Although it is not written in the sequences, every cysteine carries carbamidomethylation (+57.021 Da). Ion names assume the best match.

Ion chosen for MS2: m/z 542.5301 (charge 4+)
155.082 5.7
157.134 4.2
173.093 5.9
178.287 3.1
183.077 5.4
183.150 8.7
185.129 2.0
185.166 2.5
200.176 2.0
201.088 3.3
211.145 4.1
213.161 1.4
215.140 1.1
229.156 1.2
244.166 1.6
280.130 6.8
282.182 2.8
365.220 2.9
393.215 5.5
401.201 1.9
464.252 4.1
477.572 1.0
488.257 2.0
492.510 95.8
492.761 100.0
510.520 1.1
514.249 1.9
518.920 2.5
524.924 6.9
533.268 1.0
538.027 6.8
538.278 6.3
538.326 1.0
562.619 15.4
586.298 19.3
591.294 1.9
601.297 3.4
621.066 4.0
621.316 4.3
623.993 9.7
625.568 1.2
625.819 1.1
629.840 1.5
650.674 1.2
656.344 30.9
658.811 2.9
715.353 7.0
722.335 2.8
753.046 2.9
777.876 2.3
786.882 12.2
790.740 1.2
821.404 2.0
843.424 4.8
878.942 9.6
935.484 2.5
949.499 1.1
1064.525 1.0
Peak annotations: {"591.294": "y_5", "722.335": "y_6", "821.404": "y_7", "949.499": "y_8", "1064.525": "y_9", "601.297": "y_10++", "401.201": "y_10+++", "658.811": "y_11++", "715.353": "y_12++", "786.882": "y_13++", "524.924": "y_13+++", "843.424": "y_14++", "562.619": "y_14+++", "878.942": "y_15++", "586.298": "y_15+++", "935.484": "y_16++", "623.993": "y_16+++", "656.344": "y_17+++", "492.510": "y_17++++", "201.088": "b_2", "777.876": "y_13-H2O++", "183.077": "b_2-H2O", "280.130": "b_3-H2O", "393.215": "b_4-H2O", "464.252": "b_5-H2O", "173.093": "a_2", "538.027": "parent-H2O++++", "538.278": "parent-NH3++++", "157.134": "LA-CO internal", "183.150": "PL-CO internal", "185.129": "LA internal", "211.145": "PL internal", "282.182": "APL internal", "538.326": "PLAIE[+14.0157] internal", "492.761": "y_17++++ 13C"}
Best hit: EAPLAIE[+14.0157]LDHDKVMNMQAK 90%
PTMs: methylation on E7 | Calculated mass: 2166.0813 Da | Explained intensity: 89% | Bond coverage: 13 of 18 | Order not fixed by the main ion series: E1-A2, N15-K19

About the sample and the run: The origin of the sample is Escherichia coli. Sample details: fraction: peptide SEC fraction 8. Enzyme: trypsin. Setup: Orbitrap Fusion Lumos, HCD.